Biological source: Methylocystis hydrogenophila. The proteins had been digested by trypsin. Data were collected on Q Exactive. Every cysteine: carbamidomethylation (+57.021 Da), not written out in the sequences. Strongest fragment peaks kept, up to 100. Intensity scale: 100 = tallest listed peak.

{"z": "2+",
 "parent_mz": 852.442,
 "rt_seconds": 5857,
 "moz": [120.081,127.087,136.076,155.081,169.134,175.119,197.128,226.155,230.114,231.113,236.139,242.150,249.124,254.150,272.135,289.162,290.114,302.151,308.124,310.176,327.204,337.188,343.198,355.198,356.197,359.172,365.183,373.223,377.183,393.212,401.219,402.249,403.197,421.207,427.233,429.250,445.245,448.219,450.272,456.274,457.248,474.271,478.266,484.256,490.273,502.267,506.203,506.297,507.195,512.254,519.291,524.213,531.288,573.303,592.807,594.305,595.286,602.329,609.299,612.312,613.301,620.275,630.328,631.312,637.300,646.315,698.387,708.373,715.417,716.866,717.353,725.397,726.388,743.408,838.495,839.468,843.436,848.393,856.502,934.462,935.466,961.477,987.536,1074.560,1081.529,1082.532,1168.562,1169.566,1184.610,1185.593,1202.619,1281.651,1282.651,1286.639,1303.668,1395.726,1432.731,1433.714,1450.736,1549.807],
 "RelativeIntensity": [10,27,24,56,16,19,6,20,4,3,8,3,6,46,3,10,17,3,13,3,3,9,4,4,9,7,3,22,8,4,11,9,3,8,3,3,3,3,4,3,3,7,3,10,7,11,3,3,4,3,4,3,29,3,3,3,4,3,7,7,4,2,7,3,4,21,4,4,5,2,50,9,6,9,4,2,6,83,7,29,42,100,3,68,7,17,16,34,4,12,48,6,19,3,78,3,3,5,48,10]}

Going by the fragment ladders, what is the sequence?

The precursor's neutral mass is 1702.869 Da, given m/z 852.442 and charge 2+.

y ladder, starting at 19.018 for water plus a proton, read from the C-terminus:
y1 175.119: +156.101 = R
y2 289.162: +114.043 = N
y3 402.249: +113.087 = L/I
y4 531.288: +129.039 = E
y5 646.315: +115.027 = D
y6 717.353: +71.038 = A
y7 848.393: +131.040 = M
y8 961.477: +113.084 = L/I
y9 1074.560: +113.083 = L/I
y10 1202.619: +128.059 = Q
y11 1303.668: +101.049 = T
y12 1450.736: +147.068 = F
y13 1549.807: +99.071 = V
Intact peptide (MH+) less the final y ion: 154.07 = a gap, perhaps G + P

b-ion series, N-terminus onward, starting at 1.007 (a proton):
b2 155.081: +154.074 = a gap, perhaps G + P
b3 254.150: +99.069 = V
b4 401.219: +147.069 = F
b5 502.267: +101.048 = T
b6 630.328: +128.061 = Q
b7 743.408: +113.080 = L/I
b9 987.536: +244.128 = a gap, perhaps F + P, or L/I + M

What the steps support is <154.074>VFTQLLMADELNR; they leave the rest open. L is written for L/I.

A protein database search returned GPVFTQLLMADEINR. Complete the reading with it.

- GP: calculated 154.074, observed 154.074
The whole peptide comes to 1702.871 Da, against 1702.869 measured.

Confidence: 0.99
Explained peaks: 175.119 (y1) | 289.162 (y2) | 402.249 (y3) | 531.288 (y4) | 646.315 (y5) | 717.353 (y6) | 848.393 (y7) | 961.477 (y8) | 1074.560 (y9) | 1202.619 (y10) | 1303.668 (y11) | 1450.736 (y12) | 1549.807 (y13) | 155.081 (b2) | 254.150 (b3) | 401.219 (b4) | 502.267 (b5) | 630.328 (b6) | 743.408 (b7) | 987.536 (b9) | 272.135 (y2-NH3) | 1184.610 (y10-H2O) | 1185.593 (y10-NH3) | 592.807 (y10-H2O++) | 1286.639 (y11-NH3) | 1432.731 (y12-H2O) | 1433.714 (y12-NH3) | 716.866 (y12-H2O++) | 236.139 (b3-H2O) | 484.256 (b5-H2O) | 612.312 (b6-H2O) | 613.301 (b6-NH3) | 725.397 (b7-H2O) | 726.388 (b7-NH3) | 839.468 (b8-NH3) | 127.087 (a2) | 226.155 (a3) | 373.223 (a4) | 474.271 (a5) | 602.329 (a6) | 715.417 (a7) | 843.436 (p-H2O++) | 169.134 (internal PV-CO) | 197.128 (internal PV) | 230.114 (internal TQ) | 231.113 (internal FT-H2O) | 242.150 (internal QL) | 249.124 (internal FT) | 343.198 (internal TQL) | 359.172 (internal FTQ-H2O) | 377.183 (internal FTQ) | 429.250 (internal LLMA) | 445.245 (internal PVFT) | 573.303 (internal PVFTQ) | 120.081 (immonium F)
Another precursor seems to contribute: GSYLLSFPVEGYVDR/2 at m/z 851.43, with 308.124 (b3) | 421.207 (b4) | 609.299 (y5) | 934.462 (y8) | 1081.529 (y9) | 1168.562 (y10) | 1281.651 (y11)